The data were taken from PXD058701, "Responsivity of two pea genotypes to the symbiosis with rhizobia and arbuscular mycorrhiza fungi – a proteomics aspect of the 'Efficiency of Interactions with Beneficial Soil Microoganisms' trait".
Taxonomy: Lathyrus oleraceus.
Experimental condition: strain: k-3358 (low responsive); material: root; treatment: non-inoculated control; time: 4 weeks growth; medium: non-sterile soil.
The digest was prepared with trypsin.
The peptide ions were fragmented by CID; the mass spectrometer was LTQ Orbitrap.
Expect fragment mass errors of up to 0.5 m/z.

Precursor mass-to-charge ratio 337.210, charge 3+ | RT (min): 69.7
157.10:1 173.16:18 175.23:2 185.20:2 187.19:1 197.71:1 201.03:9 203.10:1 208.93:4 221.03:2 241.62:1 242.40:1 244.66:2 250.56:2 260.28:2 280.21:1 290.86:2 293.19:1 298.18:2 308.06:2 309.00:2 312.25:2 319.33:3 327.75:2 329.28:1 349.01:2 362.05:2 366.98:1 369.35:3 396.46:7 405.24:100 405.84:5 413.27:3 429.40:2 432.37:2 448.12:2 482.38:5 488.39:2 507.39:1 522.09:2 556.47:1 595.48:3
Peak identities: 369.35 [y3 +GHR], 482.38 [y4 +L], 595.48 [y5 +I], 349.01 [y6^2 +T], 405.24 [y7^2 +I], 201.03 [b2 +TV], 173.16 [a2]
Best match: TVITILGHR
P(correct): 99%
Not ruled out: none close
Mods: none
Chemical formula: C45H80N14O12
Monoisotopic mass: 1008.6080 Da
Intensity explained: 67%
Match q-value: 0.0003
Measured neutral mass: 1008.608 Da
Stretches of unproven order: T1-V2, G7-R9